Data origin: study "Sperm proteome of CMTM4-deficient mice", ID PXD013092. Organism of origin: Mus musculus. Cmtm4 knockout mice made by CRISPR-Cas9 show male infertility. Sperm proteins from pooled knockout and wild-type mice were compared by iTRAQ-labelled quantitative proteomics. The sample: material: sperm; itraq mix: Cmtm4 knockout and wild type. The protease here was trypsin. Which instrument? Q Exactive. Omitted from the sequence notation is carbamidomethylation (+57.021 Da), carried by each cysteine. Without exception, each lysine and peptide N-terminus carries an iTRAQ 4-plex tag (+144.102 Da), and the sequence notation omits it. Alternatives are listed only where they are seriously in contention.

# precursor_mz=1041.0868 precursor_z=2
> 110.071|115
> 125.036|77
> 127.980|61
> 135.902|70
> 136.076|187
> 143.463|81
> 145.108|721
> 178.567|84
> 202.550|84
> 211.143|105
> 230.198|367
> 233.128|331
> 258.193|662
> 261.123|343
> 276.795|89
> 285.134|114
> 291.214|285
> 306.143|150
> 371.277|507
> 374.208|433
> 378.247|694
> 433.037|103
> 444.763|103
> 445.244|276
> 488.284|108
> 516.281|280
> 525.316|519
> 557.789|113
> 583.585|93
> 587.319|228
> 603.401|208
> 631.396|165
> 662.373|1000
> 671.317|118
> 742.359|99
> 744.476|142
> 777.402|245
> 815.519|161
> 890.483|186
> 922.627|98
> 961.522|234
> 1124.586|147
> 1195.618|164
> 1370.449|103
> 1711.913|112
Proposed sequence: ILPYLAAAYALDHFSK
Certainty: 99%
Molecular formula: C95[13C]6H153N21[15N]2O24
Calculated mass: 2080.1601 Da
Precursor error: -0.5 ppm
Bond coverage: 14 of 15
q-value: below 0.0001
Source protein: Peroxisomal acyl-coenzyme A oxidase 3 (Acox3, Q9EPL9)
Location: 356-371
Neutral mass: 2080.159 Da
Residues the ladder does not order: P3-Y4
Peaks accounted for:
> 110.071|115 (immonium H)
> 125.036|77 (unknown)
> 127.980|61 (unknown)
> 135.902|70 (unknown)
> 136.076|187 (immonium Y)
> 143.463|81 (unknown)
> 145.108|721 (whole tag)
> 178.567|84 (unknown)
> 202.550|84 (unknown)
> 211.143|105 (internal-LP)
> 230.198|367 (a1)
> 233.128|331 (internal-PY-CO)
> 258.193|662 (b1)
> 261.123|343 (internal-PY)
> 276.795|89 (unknown)
> 285.134|114 (internal-HF)
> 291.214|285 (y1)
> 306.143|150 (internal-AAY)
> 371.277|507 (b2)
> 374.208|433 (internal-LPY)
> 378.247|694 (y2)
> 433.037|103 (unknown)
> 444.763|103 (unknown)
> 445.244|276 (internal-PYLA)
> 488.284|108 (unknown)
> 516.281|280 (internal-PYLAA)
> 525.316|519 (y3)
> 557.789|113 (unknown)
> 583.585|93 (unknown)
> 587.319|228 (internal-PYLAAA)
> 603.401|208 (a4)
> 631.396|165 (b4)
> 662.373|1000 (y4)
> 671.317|118 (unknown)
> 742.359|99 (unknown)
> 744.476|142 (b5)
> 777.402|245 (y5)
> 815.519|161 (b6)
> 890.483|186 (y6)
> 922.627|98 (unknown)
> 961.522|234 (y7)
> 1124.586|147 (y8)
> 1195.618|164 (y9)
> 1370.449|103 (unknown)
> 1711.913|112 (unknown)